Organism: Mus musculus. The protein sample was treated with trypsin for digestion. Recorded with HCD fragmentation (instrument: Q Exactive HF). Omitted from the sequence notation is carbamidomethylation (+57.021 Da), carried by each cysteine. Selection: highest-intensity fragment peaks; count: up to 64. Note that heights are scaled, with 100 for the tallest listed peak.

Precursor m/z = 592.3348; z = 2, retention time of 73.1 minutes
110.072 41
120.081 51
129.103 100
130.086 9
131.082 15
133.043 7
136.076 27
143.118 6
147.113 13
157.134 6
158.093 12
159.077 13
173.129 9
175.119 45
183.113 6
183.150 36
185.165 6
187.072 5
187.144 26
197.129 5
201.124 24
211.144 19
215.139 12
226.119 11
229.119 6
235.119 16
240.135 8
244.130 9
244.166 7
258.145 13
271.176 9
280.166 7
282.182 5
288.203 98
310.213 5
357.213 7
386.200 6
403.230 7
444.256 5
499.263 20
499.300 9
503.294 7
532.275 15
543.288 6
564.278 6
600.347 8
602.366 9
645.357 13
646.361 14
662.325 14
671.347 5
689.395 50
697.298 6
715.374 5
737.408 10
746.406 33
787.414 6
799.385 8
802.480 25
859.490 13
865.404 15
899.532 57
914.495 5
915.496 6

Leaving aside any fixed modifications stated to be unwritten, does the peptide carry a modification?
No.

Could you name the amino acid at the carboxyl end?
R (arginine).

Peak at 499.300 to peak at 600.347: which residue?
The two peaks differ by 101.047; this matches threonine (T), residue mass 101.048.

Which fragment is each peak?
y1 175.119 | y2 288.203 | y4 499.300 | y5 600.347 | y6 737.408 | y1-NH3 158.093 | y2-NH3 271.176 | b3-H2O 282.182 | immonium H 110.072 | immonium F 120.081

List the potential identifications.
VSLFHTPNLR (98%)
Probably co-isolated: KLDKTGDGVITIEDLR (3+), giving b3 357.213 | y3 403.230 | y4 532.275 | y5 645.357 | y6 746.406 | y7 859.490 | b9 914.495